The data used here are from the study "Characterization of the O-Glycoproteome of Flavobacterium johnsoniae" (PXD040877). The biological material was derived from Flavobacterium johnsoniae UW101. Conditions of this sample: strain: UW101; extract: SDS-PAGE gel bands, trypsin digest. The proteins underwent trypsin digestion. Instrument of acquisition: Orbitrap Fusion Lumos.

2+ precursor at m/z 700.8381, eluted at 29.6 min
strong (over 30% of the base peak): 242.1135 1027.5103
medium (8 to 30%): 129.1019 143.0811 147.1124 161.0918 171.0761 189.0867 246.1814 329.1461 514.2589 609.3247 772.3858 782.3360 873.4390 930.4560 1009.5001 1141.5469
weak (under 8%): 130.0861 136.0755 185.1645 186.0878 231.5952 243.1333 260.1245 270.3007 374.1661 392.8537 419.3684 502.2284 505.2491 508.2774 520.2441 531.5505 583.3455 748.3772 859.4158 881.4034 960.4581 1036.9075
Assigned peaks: 147.1124: y1, 246.1814: y2, 508.2774: y4, 609.3247: y5, 772.3858: y6, 873.4390: y7, 930.4560: y8, 1027.5103: y9, 514.2589: y9(2+), 1141.5469: y10, 189.0867: b2, 260.1245: b3, 374.1661: b4, 129.1019: y1-H2O, 130.0861: y1-NH3, 1009.5001: y9-H2O, 505.2491: y9-H2O(2+), 171.0761: b2-H2O, 242.1135: b3-H2O, 161.0918: a2, 186.0878: AN internal, 520.2441: PGTYT internal, 136.0755: imm. Y
Best match: STANPGTYTFDVK
Match probability: 99%
PTMs: none | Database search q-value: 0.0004 | Species: Flavobacterium johnsoniae | Observed mass: 1399.662 Da | Cleavage: one end was not made by the enzyme | Order not fixed by the main ion series: S1-T2, F10-D11